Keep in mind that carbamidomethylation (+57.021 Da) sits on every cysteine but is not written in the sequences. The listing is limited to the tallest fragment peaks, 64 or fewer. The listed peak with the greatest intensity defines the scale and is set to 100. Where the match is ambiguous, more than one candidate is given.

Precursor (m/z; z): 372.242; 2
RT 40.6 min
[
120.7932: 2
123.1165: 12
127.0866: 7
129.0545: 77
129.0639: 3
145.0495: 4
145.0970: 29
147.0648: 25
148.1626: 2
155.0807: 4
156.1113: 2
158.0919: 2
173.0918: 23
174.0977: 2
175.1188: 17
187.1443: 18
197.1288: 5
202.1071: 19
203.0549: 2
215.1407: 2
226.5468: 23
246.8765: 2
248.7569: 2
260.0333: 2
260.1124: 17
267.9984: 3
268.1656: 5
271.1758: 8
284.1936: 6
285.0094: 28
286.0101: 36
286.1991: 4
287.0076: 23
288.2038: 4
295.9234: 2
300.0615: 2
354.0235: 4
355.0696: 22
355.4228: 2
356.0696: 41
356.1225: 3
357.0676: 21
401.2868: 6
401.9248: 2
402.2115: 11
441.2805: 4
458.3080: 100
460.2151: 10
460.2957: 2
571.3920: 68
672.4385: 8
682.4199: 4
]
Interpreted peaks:
ion	m/z
y1 +R	175.1188
y2 +I	288.2038
y3 +L	401.2868
y4 +G	458.3080
y5 +I	571.3920
y5^2	286.1991
y6 +T	672.4385
b2 +AT	173.0918
y1-NH3	158.0919
y2-NH3	271.1758
y4-NH3	441.2805
b2-H2O	155.0807
b3-H2O	268.1656
a2	145.0970
Hits:
1. ATIGLIR, very strong, 98%
PTMs: none; Molecular formula: C33H62N10O9; Share of listed intensity explained: 39%; Bond coverage: 6 of 6; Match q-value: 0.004; Neutral mass: 742.469 Da; Residues whose order the peaks leave open: none

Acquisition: Protein digestion was performed with trypsin. Data were collected on Orbitrap Exploris 480.